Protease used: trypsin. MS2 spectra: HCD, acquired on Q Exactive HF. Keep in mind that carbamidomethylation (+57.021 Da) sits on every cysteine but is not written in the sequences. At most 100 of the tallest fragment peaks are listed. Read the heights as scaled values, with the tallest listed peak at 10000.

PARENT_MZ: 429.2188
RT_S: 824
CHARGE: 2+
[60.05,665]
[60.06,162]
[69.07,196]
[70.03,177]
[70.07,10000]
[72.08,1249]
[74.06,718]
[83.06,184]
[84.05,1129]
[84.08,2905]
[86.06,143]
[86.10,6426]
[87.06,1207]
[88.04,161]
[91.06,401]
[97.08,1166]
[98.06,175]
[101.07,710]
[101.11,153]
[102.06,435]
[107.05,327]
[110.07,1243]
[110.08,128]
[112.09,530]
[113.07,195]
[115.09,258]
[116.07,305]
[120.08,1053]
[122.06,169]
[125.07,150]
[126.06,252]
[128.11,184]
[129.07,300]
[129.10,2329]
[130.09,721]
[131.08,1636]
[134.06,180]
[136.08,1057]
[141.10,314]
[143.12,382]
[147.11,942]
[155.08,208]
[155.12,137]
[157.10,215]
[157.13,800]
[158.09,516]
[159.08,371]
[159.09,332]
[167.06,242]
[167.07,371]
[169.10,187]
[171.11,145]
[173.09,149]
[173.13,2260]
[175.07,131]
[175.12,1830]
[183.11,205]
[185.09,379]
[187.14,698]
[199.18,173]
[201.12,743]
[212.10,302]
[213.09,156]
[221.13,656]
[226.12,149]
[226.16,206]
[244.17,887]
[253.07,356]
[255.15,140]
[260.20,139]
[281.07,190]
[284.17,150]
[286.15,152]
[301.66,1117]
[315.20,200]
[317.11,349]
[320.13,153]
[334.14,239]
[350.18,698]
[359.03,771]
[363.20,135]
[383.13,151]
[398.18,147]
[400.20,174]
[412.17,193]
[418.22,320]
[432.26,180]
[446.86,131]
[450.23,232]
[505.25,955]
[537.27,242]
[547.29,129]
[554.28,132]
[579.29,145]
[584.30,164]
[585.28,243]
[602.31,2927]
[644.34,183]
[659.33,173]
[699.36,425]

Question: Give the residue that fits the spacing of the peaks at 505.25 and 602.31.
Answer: The gap equals 97.06 and corresponds to proline (P), which has a residue mass of 97.05.

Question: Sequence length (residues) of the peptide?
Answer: 8 residues in total.

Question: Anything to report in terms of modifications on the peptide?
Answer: The answer is no.

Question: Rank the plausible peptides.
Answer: SAPPSGWR 99%

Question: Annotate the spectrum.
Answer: 175.12 is y1; 418.22 is y3; 505.25 is y4; 602.31 is y5; 301.66 is y5++; 699.36 is y6; 350.18 is y6++; 159.08 is b2; 158.09 is y1-NH3; 584.30 is y5-H2O; 585.28 is y5-NH3; 60.05 is a1; 131.08 is a2; 70.07 is immonium P; 112.09 is immonium R-NH3; 159.09 is immonium W

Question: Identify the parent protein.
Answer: Pyruvate carboxylase 1 (PYC1, P11154), residues 529 to 536 (other genes whose proteins hold it: 1).

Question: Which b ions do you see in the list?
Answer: b2.

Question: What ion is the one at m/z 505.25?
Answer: m/z 505.25 is due to y4, that is, the last 4 residues (SGWR), charge 1+.

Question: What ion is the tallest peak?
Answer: m/z 70.07: immonium P, the immonium ion of proline.